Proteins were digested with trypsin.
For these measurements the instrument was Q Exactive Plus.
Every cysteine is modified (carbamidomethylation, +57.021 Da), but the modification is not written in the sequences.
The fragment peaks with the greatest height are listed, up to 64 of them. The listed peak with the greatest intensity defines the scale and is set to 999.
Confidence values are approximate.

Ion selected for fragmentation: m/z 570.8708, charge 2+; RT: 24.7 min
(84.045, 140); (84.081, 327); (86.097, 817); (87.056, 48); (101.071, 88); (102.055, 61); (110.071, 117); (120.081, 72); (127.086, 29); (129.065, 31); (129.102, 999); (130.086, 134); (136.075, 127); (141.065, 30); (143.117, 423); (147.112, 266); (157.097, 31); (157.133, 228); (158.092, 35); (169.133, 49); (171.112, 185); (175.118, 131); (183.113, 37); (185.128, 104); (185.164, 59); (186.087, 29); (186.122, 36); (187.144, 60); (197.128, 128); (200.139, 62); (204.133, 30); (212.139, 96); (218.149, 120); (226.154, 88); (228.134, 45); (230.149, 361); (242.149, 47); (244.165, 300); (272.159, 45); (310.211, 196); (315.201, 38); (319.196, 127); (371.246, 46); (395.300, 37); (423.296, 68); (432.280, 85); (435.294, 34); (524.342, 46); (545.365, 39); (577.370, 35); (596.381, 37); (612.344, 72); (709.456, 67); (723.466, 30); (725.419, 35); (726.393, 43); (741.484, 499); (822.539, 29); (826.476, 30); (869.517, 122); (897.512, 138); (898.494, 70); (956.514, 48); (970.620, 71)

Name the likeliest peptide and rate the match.
1. GITKPVIITAK [99%]

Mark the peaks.
84.081 (imm(K-NH3)), 86.097 (imm(L/I)), 129.102 (y1-H2O), 130.086 (y1-NH3), 143.117 (a2), 147.112 (y1), 169.133 (internal-PV-CO), 171.112 (b2), 197.128 (internal-PV), 200.139 (y2-H2O), 212.139 (internal-TK-H2O), 218.149 (y2), 226.154 (internal-KP), 230.149 (internal-TK), 244.165 (a3), 272.159 (b3), 310.211 (internal-PVI), 319.196 (y3), 371.246 (y7++), 423.296 (internal-PVII), 432.280 (y4), 435.294 (y8++), 524.342 (internal-PVIIT), 545.365 (y5), 709.456 (b7), 741.484 (y7), 822.539 (b8), 970.620 (y9)

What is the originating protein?
acetylornithine transaminase (PHATRDRAFT_50577, B7GEJ6), residues 183 to 193.

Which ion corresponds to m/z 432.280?
Peak m/z 432.280 -> y4: the last 4 residues (ITAK), charge 1+.

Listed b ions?
b2, b3, b7 and b8.

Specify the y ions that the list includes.
y1, y2, y3, y4, y5, y7, y8 and y9.